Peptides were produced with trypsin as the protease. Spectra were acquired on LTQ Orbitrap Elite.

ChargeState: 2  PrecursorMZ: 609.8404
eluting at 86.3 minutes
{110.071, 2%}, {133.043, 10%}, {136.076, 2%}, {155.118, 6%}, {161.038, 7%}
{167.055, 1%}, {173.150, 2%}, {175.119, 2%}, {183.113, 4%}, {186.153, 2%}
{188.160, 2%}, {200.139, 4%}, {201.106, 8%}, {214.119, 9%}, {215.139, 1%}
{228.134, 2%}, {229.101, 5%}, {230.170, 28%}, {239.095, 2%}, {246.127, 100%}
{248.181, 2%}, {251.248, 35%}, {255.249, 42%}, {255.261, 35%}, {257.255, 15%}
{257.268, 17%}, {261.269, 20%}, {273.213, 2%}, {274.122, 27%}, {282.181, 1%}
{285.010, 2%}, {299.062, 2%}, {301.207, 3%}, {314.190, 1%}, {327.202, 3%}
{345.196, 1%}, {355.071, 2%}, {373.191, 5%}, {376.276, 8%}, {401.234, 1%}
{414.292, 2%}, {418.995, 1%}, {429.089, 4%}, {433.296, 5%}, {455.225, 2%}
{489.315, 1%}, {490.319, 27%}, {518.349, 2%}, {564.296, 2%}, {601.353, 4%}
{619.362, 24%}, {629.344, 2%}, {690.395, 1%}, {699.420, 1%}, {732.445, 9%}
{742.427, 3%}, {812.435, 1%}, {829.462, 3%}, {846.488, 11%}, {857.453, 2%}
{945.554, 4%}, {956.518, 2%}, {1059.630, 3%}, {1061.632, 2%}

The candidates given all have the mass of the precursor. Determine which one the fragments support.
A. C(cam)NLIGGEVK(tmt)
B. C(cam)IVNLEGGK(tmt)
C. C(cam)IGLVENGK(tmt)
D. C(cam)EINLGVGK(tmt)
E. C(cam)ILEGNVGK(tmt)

The answer is C(cam)IVNLEGGK(tmt), option B.

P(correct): 99%
Assigned peaks: 246.127: a2 | 230.170: whole tag | 490.319: y3 | 274.122: b2 | 619.362: y4 | 846.488: y6 | 133.043: a1 | 732.445: y5 | 214.119: int VN | 376.276: y1 | 373.191: b3 | 433.296: y2 | 601.353: y4-H2O | 945.554: y7 | 200.139: int NL-CO | 327.202: int IVN | 829.462: y6-NH3 | 228.134: int NL | 345.196: a3